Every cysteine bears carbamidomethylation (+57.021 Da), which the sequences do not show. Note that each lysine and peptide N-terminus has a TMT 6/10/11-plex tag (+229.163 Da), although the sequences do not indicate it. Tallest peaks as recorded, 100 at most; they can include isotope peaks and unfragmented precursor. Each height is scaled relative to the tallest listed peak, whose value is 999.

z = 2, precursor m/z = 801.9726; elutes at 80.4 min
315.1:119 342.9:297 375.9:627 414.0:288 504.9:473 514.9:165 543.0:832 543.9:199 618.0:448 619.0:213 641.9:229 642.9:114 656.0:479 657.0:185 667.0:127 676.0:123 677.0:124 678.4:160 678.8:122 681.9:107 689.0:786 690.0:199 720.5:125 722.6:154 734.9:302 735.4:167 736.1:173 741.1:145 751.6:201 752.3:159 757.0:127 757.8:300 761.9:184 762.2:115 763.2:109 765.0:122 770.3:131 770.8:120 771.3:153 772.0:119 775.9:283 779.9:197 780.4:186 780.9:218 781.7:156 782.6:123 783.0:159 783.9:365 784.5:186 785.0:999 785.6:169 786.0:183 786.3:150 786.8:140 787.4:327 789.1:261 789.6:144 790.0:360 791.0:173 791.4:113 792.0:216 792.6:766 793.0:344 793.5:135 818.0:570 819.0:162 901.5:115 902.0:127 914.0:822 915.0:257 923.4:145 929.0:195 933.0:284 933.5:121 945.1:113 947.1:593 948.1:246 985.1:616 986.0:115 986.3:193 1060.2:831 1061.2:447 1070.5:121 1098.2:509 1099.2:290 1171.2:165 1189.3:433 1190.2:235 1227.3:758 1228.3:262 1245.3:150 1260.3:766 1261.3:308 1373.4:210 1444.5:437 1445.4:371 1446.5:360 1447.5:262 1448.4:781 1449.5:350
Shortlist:
* LAELEEALQ(deam)K: 99%
Formula: C66[13C]8H125N13[15N]2O23
Monoisotopic mass: 1601.9282 Da
Share of listed intensity explained: 51%
Taxon: Homo sapiens
Stretches of unproven order: none
Identified fragments:
342.9,b1
375.9,y1
414.0,b2
504.9,y2
514.9,a3
543.0,b3
543.9,b3 isotope
618.0,y3
619.0,y3 isotope
656.0,b4
657.0,b4 isotope
689.0,y4
690.0,y4 isotope
785.0,b5
792.6,p-H2O++
914.0,b6
915.0,b6 isotope
947.1,y6
948.1,y6 isotope
985.1,b7
986.0,b7 isotope
1060.2,y7
1061.2,y7 isotope
1098.2,b8
1099.2,b8 isotope
1189.3,y8
1190.2,y8 isotope
1227.3,b9
1228.3,b9 isotope
1260.3,y9
1261.3,y9 isotope

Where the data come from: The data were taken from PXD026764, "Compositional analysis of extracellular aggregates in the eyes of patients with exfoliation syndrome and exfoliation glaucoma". Sampled organism(s): Homo sapiens. Conditions of this sample: material: lens capsule; fraction: 23% acetonitrile elution step. Digestion was done with trypsin. The instrument in this experiment was Orbitrap Fusion; ions were fragmented by CID. Fragment tolerance: 0.5 m/z.